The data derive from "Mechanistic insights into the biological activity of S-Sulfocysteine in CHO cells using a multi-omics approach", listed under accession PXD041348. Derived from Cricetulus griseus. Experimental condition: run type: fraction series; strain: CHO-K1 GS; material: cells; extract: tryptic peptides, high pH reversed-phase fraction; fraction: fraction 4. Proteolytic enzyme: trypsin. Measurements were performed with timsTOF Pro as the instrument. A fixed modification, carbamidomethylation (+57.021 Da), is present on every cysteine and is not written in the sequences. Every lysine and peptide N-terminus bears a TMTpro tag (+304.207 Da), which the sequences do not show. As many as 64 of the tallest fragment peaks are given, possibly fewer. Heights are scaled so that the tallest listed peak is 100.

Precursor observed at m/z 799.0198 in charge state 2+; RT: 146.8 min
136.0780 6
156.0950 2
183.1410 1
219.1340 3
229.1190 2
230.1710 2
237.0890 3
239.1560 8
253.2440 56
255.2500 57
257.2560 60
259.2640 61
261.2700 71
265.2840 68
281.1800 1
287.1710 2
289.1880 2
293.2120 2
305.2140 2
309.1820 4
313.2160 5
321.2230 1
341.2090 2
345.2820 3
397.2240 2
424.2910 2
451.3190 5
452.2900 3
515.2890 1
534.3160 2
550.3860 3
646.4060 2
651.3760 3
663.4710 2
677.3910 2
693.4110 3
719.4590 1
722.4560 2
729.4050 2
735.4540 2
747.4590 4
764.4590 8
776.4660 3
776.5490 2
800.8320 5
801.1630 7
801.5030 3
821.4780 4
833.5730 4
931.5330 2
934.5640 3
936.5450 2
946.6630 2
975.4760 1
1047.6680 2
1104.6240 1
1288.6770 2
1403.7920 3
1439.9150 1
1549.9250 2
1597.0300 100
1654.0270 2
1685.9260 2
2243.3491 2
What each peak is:
- 451.3190: y1 +K
- 550.3860: y2 +V
- 663.4710: y3 +I
- 776.5490: y4 +L
- 833.5730: y5 +G
- 946.6630: y6 +L
- 651.3760: b3 +FQA
- 764.4590: b4 +L
- 821.4780: b5 +G
- 934.5640: b6 +L
- 424.2910: a1
- 1597.0300: precursor
- 305.2140: intact tag
Possible peptides:
1. FQALGLIVK | 90%
Modifications: only the fixed ones
Elemental formula: C64[13C]14H131N13[15N]4O17
Calculated monoisotopic mass: 1596.0260 Da
Share of listed intensity explained: 22%
Bonds covered: 6 of 8
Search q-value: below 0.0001
Measured neutral mass: 1596.025 Da
Order not fixed by the main ion series: F1-A3